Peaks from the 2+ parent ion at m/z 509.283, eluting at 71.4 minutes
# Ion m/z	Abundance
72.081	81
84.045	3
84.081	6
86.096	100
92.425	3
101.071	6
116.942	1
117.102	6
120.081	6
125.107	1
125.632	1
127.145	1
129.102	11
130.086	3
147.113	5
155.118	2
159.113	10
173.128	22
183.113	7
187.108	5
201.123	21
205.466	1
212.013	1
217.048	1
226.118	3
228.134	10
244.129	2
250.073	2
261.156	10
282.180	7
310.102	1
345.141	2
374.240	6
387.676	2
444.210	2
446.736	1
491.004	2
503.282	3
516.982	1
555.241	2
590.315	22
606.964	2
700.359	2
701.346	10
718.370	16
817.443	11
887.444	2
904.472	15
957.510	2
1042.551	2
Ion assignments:
- y1+ +K, 147.113
- y2+ +N, 261.156
- y3+ +L, 374.240
- y4+ +E, 503.282
- y5+ +S, 590.315
- y6+ +Q, 718.370
- y7+ +V, 817.443
- y8+ +S, 904.472
- b2+ +LS, 201.123
- y1-H2O+, 129.102
- y1-NH3+, 130.086
- y2-NH3+, 244.129
- y6-H2O+, 700.359
- y6-NH3+, 701.346
- y8-NH3+, 887.444
- b2-H2O+, 183.113
- b3-H2O+, 282.180
- a2+, 173.128
- int(SV-CO), 159.113
- int(SV), 187.108
- int(VQ), 228.134
- int(QSE), 345.141
- int(VQSE), 444.210
- immonium V, 72.081
- immonium E-H2O, 84.045
- immonium K-NH3, 84.081
- immonium L/I, 86.096
- immonium Q, 101.071
Best candidate: LSVQSELNK (99%)
Modifications: none | Calculated monoisotopic mass: 1016.5502 Da | Share of listed intensity explained: 90% | Bond coverage: 8 of 8 | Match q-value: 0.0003 | Source protein: Chaperone protein ClpB (clpB, P71404) | Protein positions: 63-71 | Residues whose order the peaks leave open: none

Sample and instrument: Conditions of this sample: organism: Helicobacter pylori. Digestion enzyme: trypsin.